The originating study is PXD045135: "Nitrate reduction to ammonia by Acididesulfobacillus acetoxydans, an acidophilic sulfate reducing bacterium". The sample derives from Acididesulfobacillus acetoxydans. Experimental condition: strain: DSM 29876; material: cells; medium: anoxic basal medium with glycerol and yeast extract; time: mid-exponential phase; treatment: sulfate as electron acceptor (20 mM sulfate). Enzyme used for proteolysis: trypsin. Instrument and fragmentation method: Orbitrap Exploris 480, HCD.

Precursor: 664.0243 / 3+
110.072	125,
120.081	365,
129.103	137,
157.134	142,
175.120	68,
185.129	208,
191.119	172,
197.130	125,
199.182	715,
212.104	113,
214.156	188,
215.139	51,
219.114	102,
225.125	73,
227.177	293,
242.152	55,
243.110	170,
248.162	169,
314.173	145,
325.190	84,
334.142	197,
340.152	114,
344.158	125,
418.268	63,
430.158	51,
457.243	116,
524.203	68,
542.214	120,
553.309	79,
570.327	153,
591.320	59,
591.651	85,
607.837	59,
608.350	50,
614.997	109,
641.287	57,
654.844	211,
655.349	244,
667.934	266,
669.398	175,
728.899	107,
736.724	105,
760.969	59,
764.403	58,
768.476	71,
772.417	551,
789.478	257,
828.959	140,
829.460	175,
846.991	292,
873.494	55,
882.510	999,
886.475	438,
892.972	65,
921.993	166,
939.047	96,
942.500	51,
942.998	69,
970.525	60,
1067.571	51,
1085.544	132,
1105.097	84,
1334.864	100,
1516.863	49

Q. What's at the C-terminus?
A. R, that is, arginine.

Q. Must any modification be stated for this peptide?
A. No modifications to list.

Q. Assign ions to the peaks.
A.
| m/z | ion |
|---|---|
| 175.120 | y1 +R |
| 829.460 | y7 |
| 607.837 | y10++ +KEQ |
| 728.899 | y12++ +EL |
| 772.417 | y13++ +S |
| 828.959 | y14++ +I |
| 886.475 | y15++ +D |
| 591.320 | y15+++ |
| 921.993 | y16++ +A |
| 614.997 | y16+++ |
| 219.114 | b2 +FA |
| 334.142 | b3 +D |
| 314.173 | y5-H2O++ |
| 191.119 | a2 |
| 120.081 | immonium F |
| 591.651 | y15+++ 13C |

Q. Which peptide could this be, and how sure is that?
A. FADISELKEQLAQDARR
Confidence: 99%
Another precursor seems to contribute: QLDSDVVLLTHS (2+, m/z 663.85): b2 242.152, y2 243.110, y3 344.158, y4 457.243, y5 570.327, y6 669.398, y9 970.525